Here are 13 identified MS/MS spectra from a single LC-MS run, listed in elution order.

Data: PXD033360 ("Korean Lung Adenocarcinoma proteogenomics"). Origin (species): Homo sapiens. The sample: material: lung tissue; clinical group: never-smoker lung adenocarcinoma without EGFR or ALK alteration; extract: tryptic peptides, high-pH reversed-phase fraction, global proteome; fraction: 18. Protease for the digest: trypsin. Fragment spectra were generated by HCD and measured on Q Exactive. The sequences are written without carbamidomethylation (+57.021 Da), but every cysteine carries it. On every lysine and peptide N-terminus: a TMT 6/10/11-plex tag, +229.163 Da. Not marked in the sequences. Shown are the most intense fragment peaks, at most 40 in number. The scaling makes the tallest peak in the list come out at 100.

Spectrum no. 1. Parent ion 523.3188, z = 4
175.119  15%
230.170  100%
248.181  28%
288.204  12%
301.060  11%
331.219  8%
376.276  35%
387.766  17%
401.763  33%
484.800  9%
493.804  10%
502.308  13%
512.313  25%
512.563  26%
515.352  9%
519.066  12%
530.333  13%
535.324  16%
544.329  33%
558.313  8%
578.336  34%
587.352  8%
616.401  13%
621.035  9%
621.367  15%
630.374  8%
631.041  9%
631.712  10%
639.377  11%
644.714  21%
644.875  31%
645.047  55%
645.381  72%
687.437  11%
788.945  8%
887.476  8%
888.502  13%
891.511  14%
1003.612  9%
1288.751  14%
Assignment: TNKPSTPTTATRK
Match confidence: probable
Mods: only the fixed ones
Calculated monoisotopic mass: 2089.2464 Da
Bonds covered: 5 of 12
Observed mass: 2089.246 Da
Marked peaks:
230.170  tag ion
331.219  b1
376.276  y1
401.763  b3 2+
484.800  b5-H2O 2+
493.804  b5 2+
502.308  y7 2+
515.352  y2-NH3
519.066  prec-NH3 4+
535.324  b6-H2O 2+
544.329  b6 2+
587.352  y12 3+
616.401  y3-NH3
644.875  y10 2+
687.437  y4-NH3
1003.612  y7
1288.751  y10

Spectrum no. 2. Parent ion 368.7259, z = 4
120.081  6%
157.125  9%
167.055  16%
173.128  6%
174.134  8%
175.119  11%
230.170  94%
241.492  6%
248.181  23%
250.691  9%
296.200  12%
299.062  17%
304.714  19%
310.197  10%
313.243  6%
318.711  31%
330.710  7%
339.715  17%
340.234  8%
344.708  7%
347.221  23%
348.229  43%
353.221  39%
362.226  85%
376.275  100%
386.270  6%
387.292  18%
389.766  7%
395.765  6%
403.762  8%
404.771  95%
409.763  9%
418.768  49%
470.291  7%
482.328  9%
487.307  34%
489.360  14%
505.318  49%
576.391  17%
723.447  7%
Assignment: RIHSLMEK
Match confidence: secure
Mods: only the fixed ones
Calculated monoisotopic mass: 1470.8746 Da
Bonds covered: 6 of 7
Observed mass: 1470.874 Da
Marked peaks:
230.170  tag ion
310.197  b3-NH3 2+
318.711  b3 2+
353.221  b4-H2O 2+
362.226  b4 2+
376.275  y1
386.270  b1
409.763  b5-H2O 2+
418.768  b5 2+
482.328  b2-NH3
487.307  y2-H2O
505.318  y2
723.447  b4

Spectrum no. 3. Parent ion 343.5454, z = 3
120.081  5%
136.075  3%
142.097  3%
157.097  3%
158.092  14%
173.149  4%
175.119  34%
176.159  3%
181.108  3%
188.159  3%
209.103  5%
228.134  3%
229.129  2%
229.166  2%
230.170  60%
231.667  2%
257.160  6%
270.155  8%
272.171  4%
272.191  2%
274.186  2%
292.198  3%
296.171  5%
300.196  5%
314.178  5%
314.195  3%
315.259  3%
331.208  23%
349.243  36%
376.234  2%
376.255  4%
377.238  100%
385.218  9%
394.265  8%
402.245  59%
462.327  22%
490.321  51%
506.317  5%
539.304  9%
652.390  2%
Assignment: FIHGIGR
Match confidence: probable
Mods: only the fixed ones
Calculated monoisotopic mass: 1027.6130 Da
Bonds covered: 4 of 6
Observed mass: 1027.614 Da
Marked peaks:
120.081  F immonium
158.092  y1-NH3
175.119  y1
228.134  GIG internal
230.170  tag ion
270.155  y5 2+
314.195  b3 2+
349.243  a1
377.238  b1
385.218  y4-NH3
402.245  y4
462.327  a2
490.321  b2
539.304  y5
652.390  y6

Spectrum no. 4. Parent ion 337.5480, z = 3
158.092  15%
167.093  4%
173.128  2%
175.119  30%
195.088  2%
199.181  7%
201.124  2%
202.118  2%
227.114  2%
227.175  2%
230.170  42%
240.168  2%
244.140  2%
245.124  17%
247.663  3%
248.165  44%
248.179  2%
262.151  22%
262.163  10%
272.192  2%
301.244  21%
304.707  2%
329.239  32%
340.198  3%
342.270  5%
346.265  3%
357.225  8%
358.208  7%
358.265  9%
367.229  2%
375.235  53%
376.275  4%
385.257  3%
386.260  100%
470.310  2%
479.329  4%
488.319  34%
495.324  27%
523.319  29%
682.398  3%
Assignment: VGHLLSR
Match confidence: secure
Mods: only the fixed ones
Calculated monoisotopic mass: 1009.6236 Da
Bonds covered: 6 of 6
Observed mass: 1009.622 Da
Marked peaks:
158.092  y1-NH3
167.093  GH-CO internal
173.128  LS-CO internal
175.119  y1
195.088  GH internal
199.181  LL-CO internal
201.124  LS internal
227.175  LL internal
230.170  tag ion
244.140  y2-H2O
245.124  y2-NH3
262.151  y2
262.163  b3 2+
301.244  a1
329.239  b1
357.225  y3-H2O
358.208  y3-NH3
358.265  a2
375.235  y3
386.260  b2
470.310  y4-H2O
488.319  y4
495.324  a3
523.319  b3
682.398  y6

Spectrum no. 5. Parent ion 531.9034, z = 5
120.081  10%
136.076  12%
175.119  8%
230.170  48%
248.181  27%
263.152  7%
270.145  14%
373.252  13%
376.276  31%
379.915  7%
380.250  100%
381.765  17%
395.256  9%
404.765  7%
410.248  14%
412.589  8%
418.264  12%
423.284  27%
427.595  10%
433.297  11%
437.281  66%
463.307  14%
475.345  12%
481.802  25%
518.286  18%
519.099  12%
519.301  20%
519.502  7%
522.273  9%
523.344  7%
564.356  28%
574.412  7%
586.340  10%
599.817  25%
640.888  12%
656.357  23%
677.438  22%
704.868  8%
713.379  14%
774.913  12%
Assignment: KTGQPM[Oxidation]INLYTDRETGK
Match confidence: probable
Mods: oxidation on M6
Calculated monoisotopic mass: 2654.4670 Da
Bonds covered: 9 of 16
Observed mass: 2654.481 Da
Marked peaks:
136.076  Y immonium
230.170  tag ion
373.252  b3 2+
376.276  y1
410.248  y5 2+
433.297  y2
437.281  b4 2+
518.286  y7 2+
519.099  prec-CH4SO 5+
519.301  prec-CH4SO 5+ 13C
519.502  prec-CH4SO 5+ 13C2
599.817  y8 2+
656.357  y9 2+
704.868  y10-NH3 2+
713.379  y10 2+

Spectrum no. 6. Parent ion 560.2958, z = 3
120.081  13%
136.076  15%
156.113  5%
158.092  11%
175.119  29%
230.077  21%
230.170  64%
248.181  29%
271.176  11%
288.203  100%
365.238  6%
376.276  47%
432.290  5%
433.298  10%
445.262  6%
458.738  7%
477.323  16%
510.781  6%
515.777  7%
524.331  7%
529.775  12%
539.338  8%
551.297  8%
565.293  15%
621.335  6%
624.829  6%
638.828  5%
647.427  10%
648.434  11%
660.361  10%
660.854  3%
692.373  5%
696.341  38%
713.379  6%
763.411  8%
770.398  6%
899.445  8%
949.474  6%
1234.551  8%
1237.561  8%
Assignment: SQERGEAAAFDLR
Match confidence: secure
Mods: only the fixed ones
Calculated monoisotopic mass: 1677.8637 Da
Bonds covered: 9 of 12
Observed mass: 1677.866 Da
Marked peaks:
120.081  F immonium
158.092  y1-NH3
175.119  y1
230.170  tag ion
271.176  y2-NH3
288.203  y2
445.262  b2
458.738  b6 2+
529.775  b8 2+
565.293  b9 2+
621.335  y5
638.828  b10 2+
692.373  y6
696.341  b11 2+
713.379  b4-NH3
763.411  y7
770.398  b5-NH3
899.445  b6-NH3
949.474  y9

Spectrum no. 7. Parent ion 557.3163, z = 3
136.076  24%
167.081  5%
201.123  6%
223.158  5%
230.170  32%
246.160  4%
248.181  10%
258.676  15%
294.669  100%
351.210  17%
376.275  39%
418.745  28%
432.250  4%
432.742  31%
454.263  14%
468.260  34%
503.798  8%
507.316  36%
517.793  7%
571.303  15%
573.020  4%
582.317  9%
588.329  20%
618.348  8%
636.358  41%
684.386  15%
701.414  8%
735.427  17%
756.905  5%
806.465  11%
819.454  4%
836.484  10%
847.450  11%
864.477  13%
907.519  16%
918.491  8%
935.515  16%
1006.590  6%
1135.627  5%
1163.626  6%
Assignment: RSDLYAVEMK
Match confidence: secure
Mods: only the fixed ones
Calculated monoisotopic mass: 1668.9275 Da
Bonds covered: 7 of 9
Observed mass: 1668.927 Da
Marked peaks:
136.076  Y immonium
230.170  tag ion
294.669  b3 2+
351.210  b4 2+
376.275  y1
432.742  b5 2+
468.260  b6 2+
507.316  y2
517.793  b7 2+
571.303  b3-NH3
582.317  b8 2+
588.329  b3
618.348  y3-H2O
636.358  y3
684.386  b4-NH3
701.414  b4
735.427  y4
806.465  y5
836.484  a5
847.450  b5-NH3
864.477  b5
907.519  a6
918.491  b6-NH3
935.515  b6
1135.627  a8
1163.626  b8

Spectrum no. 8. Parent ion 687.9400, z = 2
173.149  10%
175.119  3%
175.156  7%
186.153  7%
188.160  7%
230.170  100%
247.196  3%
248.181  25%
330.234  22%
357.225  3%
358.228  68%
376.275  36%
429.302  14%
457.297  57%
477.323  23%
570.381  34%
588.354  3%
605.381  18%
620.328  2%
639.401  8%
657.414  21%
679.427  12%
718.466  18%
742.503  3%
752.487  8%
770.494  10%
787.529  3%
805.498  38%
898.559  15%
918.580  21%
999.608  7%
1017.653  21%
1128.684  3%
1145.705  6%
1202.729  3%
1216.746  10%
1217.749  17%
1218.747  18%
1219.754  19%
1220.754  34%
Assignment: QVISLQTK
Match confidence: secure
Mods: only the fixed ones
Calculated monoisotopic mass: 1373.8648 Da
Bonds covered: 7 of 7
Observed mass: 1373.865 Da
Marked peaks:
230.170  tag ion
330.234  a1
358.228  b1
376.275  y1
429.302  a2
457.297  b2
477.323  y2
570.381  b3
588.354  y3-NH3
605.381  y3
639.401  b4-H2O
657.414  b4
679.427  prec-NH3 2+
718.466  y4
742.503  a5
752.487  b5-H2O
770.494  b5
805.498  y5
898.559  b6
918.580  y6
999.608  b7
1017.653  y7

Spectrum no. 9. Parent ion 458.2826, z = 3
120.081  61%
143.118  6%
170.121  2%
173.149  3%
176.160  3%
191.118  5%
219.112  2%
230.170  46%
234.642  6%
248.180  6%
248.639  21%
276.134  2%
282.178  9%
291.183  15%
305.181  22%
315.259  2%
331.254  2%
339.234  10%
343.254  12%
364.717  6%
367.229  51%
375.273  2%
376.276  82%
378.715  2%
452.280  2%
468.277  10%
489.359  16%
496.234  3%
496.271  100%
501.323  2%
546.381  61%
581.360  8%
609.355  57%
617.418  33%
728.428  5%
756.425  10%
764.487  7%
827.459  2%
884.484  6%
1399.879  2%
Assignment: HELFAGIK
Match confidence: secure
Mods: only the fixed ones
Calculated monoisotopic mass: 1371.8280 Da
Bonds covered: 7 of 7
Observed mass: 1371.826 Da
Marked peaks:
120.081  F immonium
191.118  FA-CO internal
219.112  FA internal
230.170  tag ion
248.639  b2 2+
276.134  FAG internal
305.181  b3 2+
339.234  a1
367.229  b1
376.276  y1
378.715  b4 2+
452.280  prec-H2O 3+
468.277  a2
489.359  y2
496.271  b2
546.381  y3
581.360  a3
609.355  b3
617.418  y4
728.428  a4
756.425  b4
764.487  y5
827.459  b5
884.484  b6

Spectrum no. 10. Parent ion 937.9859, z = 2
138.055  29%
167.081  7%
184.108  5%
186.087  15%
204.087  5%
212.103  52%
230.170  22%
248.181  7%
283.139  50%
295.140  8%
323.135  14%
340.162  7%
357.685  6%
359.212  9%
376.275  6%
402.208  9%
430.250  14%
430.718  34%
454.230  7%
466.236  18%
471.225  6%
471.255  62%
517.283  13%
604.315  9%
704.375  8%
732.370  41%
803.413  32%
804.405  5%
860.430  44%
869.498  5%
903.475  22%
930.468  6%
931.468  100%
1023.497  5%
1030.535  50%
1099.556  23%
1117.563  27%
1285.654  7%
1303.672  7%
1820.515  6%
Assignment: EASSQAGAVSVSTPNAGL
Match confidence: secure
Mods: only the fixed ones
Calculated monoisotopic mass: 1873.9584 Da
Bonds covered: 12 of 17
Observed mass: 1873.957 Da
Marked peaks:
184.108  PN-CO internal
186.087  NA internal
212.103  PN internal
230.170  tag ion
283.139  PNA internal
340.162  PNAG internal
359.212  b1
430.250  b2
454.230  y5-NH3
471.255  y5
517.283  b3
604.315  b4
704.375  a5
732.370  b5
803.413  b6
860.430  b7
903.475  a8
931.468  b8
1030.535  b9
1099.556  b10-H2O
1117.563  b10
1285.654  b12-H2O
1303.672  b12

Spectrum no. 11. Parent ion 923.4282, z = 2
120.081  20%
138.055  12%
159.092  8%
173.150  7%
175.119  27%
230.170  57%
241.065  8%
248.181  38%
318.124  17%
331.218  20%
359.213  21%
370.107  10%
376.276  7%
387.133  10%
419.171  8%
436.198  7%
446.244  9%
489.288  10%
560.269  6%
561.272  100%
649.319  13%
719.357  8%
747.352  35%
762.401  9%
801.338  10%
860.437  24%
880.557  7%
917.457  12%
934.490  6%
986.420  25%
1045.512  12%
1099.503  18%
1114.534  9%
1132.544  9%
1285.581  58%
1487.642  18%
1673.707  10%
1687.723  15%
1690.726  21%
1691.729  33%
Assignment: ESDWLGQSMFTCR
Match confidence: secure
Mods: only the fixed ones
Calculated monoisotopic mass: 1844.8388 Da
Bonds covered: 10 of 12
Observed mass: 1844.842 Da
Marked peaks:
120.081  F immonium
159.092  W immonium
175.119  y1
230.170  tag ion
318.124  y2-NH3
331.218  a1
359.213  b1
419.171  y3-NH3
436.198  y3
446.244  b2
561.272  b3
719.357  a4
747.352  b4
801.338  y6
860.437  b5
917.457  b6
986.420  y8
1045.512  b7
1099.503  y9
1114.534  b8-H2O
1132.544  b8
1285.581  y10
1487.642  y12

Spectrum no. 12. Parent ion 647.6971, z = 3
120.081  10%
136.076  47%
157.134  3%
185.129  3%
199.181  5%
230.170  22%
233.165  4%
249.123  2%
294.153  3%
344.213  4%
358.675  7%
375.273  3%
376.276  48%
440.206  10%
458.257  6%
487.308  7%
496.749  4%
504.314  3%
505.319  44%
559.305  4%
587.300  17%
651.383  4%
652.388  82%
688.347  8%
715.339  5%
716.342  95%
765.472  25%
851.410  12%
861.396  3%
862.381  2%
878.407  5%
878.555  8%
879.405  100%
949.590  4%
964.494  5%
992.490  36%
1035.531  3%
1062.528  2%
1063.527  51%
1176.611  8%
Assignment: NNEEYLALIFEK
Match confidence: secure
Mods: only the fixed ones
Calculated monoisotopic mass: 1940.0661 Da
Bonds covered: 11 of 11
Observed mass: 1940.069 Da
Marked peaks:
120.081  F immonium
136.076  Y immonium
157.134  LA-CO internal
185.129  LA internal
230.170  tag ion
344.213  b1
376.276  y1
458.257  b2
487.308  y2-H2O
505.319  y2
559.305  a3
587.300  b3
652.388  y3
688.347  a4
716.342  b4
765.472  y4
851.410  a5
861.396  b5-H2O
862.381  b5-NH3
878.555  y5
879.405  b5
949.590  y6
964.494  a6
992.490  b6
1035.531  a7
1063.527  b7
1176.611  b8

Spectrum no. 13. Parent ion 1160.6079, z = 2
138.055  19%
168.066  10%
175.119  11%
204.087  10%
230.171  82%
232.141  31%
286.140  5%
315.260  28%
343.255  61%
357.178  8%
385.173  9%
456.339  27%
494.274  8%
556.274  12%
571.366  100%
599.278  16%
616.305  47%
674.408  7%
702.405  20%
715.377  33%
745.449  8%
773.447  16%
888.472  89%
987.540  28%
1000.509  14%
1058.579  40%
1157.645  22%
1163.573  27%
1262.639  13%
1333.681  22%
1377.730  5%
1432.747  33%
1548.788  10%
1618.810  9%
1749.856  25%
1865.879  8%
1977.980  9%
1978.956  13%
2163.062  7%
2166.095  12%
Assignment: LLDMADVAVYGVEVPGTEGR
Match confidence: secure
Mods: only the fixed ones
Calculated monoisotopic mass: 2319.1983 Da
Bonds covered: 15 of 19
Observed mass: 2319.201 Da
Marked peaks:
175.119  y1
230.171  tag ion
232.141  y2
286.140  ADV internal
315.260  a1
343.255  b1
357.178  ADVA internal
385.173  PGTE internal
456.339  b2
571.366  b3
599.278  y6-NH3
616.305  y6
674.408  a4
702.405  b4
715.377  y7
745.449  a5
773.447  b5
888.472  b6
987.540  b7
1000.509  y10
1058.579  b8
1157.645  b9
1163.573  y11
1262.639  y12
1333.681  y13
1377.730  b11
1432.747  y14
1618.810  y16
1749.856  y17